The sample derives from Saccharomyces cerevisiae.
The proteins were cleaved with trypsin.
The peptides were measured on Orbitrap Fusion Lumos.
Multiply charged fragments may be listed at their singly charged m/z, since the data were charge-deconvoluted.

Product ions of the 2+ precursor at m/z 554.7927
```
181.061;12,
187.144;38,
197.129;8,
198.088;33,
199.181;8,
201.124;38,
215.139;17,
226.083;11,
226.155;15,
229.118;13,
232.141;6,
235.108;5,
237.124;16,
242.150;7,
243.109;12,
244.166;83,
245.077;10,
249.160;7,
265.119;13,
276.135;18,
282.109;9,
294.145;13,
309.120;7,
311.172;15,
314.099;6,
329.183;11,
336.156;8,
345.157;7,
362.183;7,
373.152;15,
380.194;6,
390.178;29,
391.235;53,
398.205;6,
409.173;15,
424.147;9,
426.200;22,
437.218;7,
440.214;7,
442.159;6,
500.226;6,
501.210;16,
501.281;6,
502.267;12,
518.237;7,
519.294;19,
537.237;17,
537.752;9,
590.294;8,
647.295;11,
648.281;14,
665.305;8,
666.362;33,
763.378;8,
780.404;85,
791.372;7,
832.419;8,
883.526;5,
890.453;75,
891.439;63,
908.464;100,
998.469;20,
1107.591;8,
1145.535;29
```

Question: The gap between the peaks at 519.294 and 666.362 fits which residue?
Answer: The residue mass of phenylalanine (F) is 147.068, which matches the gap of 147.068.

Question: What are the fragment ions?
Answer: 244.166 y2 +PK | 391.235 y3 +F | 519.294 y4 +Q | 666.362 y5 +F | 780.404 y6 +N | 908.464 y7 +Q | 201.124 b2 +SL | 329.183 b3 +Q | 590.294 b5 +NF | 226.155 y2-H2O | 501.281 y4-H2O | 502.267 y4-NH3 | 763.378 y6-NH3 | 891.439 y7-NH3 | 311.172 b3-H2O | 426.200 b4-NH3 | 242.150 int(LQ) | 243.109 int(QN) | 276.135 int(FQ) | 390.178 int(QNF) | 518.237 int(QNFQ)

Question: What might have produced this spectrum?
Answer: SLQNFQFPK, probability 99%

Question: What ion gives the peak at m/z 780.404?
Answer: The peak at m/z 780.404 comes from y6, that is, the last 6 residues (NFQFPK), charge 1+.